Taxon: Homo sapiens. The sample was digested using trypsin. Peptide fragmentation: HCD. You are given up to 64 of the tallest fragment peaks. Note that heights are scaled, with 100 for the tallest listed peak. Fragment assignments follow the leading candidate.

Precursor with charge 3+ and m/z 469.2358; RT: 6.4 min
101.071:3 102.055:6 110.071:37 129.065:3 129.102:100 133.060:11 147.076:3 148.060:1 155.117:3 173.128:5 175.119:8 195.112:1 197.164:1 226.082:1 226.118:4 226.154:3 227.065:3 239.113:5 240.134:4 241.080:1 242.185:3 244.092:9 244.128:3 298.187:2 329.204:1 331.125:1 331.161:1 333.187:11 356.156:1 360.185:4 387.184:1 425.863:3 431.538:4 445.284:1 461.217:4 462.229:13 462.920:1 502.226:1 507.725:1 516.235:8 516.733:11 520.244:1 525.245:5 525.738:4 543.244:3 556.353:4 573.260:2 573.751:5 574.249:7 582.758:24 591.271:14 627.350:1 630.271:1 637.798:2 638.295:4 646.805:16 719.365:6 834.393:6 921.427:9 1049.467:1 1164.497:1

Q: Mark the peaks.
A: y1 (175.119) | y3 (333.187) | y4 (462.229) | y5 (591.271) | y6 (719.365) | y6(2+) (360.185) | y7 (834.393) | y8 (921.427) | y8(2+) (461.217) | y9(2+) (525.245) | y10(2+) (582.758) | y11(2+) (646.805) | y11(3+) (431.538) | b2 (242.185) | y5-H2O (573.260) | y5-NH3 (574.249) | y9-H2O(2+) (516.235) | y9-NH3(2+) (516.733) | y10-H2O(2+) (573.751) | y11-H2O(2+) (637.798) | y11-NH3(2+) (638.295) | int. DQ (244.092) | int. KD (244.128) | int. DQS (331.125) | int. SDK (331.161) | int. KEE (387.184) | imm Q (101.071) | imm E (102.055)

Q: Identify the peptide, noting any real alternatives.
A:
#1 LKDQSDKEEGTR | 99%